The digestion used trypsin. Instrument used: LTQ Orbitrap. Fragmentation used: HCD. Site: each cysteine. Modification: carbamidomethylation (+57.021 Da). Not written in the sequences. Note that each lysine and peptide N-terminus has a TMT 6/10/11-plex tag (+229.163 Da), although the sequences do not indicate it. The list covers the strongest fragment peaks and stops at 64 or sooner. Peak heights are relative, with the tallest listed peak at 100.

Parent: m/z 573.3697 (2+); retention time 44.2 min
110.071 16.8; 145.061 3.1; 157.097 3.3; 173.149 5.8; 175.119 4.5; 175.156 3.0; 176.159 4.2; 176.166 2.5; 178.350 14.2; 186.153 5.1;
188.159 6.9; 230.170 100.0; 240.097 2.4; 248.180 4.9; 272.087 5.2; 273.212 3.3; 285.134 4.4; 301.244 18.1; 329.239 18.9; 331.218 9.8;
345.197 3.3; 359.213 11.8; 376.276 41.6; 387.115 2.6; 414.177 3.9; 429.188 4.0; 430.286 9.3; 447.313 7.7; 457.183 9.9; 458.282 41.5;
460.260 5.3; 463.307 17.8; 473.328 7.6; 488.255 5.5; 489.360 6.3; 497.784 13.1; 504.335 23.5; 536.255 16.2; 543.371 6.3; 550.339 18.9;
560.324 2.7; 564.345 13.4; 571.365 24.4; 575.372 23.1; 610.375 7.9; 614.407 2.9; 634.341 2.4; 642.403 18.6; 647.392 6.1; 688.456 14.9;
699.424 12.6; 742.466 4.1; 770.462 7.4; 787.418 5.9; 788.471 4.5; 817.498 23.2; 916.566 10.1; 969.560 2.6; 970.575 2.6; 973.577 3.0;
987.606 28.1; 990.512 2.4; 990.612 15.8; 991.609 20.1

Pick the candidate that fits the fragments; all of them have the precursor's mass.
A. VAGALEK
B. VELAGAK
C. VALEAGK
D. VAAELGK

B (VELAGAK).

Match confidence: near certain, 99%
Peak identities:
- cleaved tag, 230.17
- a1, 301.24
- b1, 329.24
- y1, 376.28
- a2, 430.29
- y2, 447.31
- b2, 458.28
- y3, 504.34
- a3, 543.37
- b3, 571.37
- y4, 575.37
- a4, 614.41
- b4, 642.40
- y5, 688.46
- b5, 699.42
- a6, 742.47
- b6, 770.46
- y6, 817.50